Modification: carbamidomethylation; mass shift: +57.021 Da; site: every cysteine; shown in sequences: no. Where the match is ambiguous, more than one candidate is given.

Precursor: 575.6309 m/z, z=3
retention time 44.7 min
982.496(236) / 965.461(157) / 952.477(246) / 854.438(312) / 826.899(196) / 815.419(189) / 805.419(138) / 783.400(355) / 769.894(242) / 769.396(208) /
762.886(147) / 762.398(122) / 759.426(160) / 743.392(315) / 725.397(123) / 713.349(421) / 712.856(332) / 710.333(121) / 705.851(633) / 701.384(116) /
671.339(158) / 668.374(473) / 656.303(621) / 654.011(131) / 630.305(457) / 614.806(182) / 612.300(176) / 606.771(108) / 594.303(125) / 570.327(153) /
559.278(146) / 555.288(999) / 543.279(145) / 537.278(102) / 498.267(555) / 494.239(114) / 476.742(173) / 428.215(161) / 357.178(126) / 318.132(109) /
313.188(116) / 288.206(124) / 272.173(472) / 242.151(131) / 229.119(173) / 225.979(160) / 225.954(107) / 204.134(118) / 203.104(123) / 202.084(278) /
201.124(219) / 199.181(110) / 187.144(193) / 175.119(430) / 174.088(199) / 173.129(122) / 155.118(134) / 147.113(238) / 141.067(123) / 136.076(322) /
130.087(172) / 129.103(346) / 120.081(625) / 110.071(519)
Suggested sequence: TTDLQAIQADLGPEPR (near certain)
Modifications: none | Calculated mass: 1723.8741 Da | Error: -1.9 ppm | Matched intensity: 37% | Bonds covered: 12 of 15 | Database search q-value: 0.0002
Peak labels: y1 = 175.12, b2 = 203.10, y2 = 272.17, internal-LQA = 313.19, b3 = 318.13, internal-DLQ = 357.18, internal-DLQA = 428.22, y4 = 498.27, y5-H2O = 537.28, y5 = 555.29, b5 = 559.28, b6-H2O = 612.30, b6 = 630.31, y6 = 668.37, b7 = 743.39, y7 = 783.40, y8 = 854.44, y9-NH3 = 965.46, y9 = 982.50

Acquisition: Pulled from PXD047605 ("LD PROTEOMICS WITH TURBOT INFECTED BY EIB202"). Species sampled: Scophthalmus maximus. Sample conditions: material: liver lipid droplets; time: 48 hours post-injection; treatment: PBS injection (control). The digesting enzyme was trypsin. Spectra were acquired by HCD fragmentation; the instrument was Q Exactive HF.